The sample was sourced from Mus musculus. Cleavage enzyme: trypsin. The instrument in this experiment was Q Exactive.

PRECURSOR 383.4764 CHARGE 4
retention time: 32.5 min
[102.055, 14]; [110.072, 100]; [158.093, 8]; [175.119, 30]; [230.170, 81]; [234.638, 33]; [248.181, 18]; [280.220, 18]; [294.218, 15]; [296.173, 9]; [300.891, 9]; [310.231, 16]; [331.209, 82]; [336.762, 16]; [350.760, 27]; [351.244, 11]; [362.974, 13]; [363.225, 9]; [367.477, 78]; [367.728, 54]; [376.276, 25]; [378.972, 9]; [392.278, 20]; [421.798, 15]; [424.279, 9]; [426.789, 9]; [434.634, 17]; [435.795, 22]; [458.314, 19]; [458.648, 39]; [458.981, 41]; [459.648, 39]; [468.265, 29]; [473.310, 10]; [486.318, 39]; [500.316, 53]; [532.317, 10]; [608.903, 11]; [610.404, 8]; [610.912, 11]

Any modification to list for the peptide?
Yes, a TMT 6/10/11-plex tag on the N-terminus, a TMT 6/10/11-plex tag on K1 and oxidation on M3.

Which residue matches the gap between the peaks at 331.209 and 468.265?
gap=137.056; residue=histidine (H); residue mass=137.059

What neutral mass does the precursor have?
With 1.00728 as the proton mass, (m/z − 1.00728) × 4 = 1529.876 Da.

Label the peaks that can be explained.
imm(E) (102.055) | imm(H) (110.072) | y1-NH3 (158.093) | y1 (175.119) | intact tag (230.170) | y4++ (234.638) | b1++ (294.218) | y3 (331.209) | b2++ (350.760) | prec-CH4SO++++ (367.477) | prec-CH4SO++++ isotope (367.728) | prec-H2O++++ (378.972) | b3++ (424.279) | y4 (468.265) | b5++ (532.317)

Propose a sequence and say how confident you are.
1. (tmt)-K(tmt)LM(ox)SEHGVR | 99%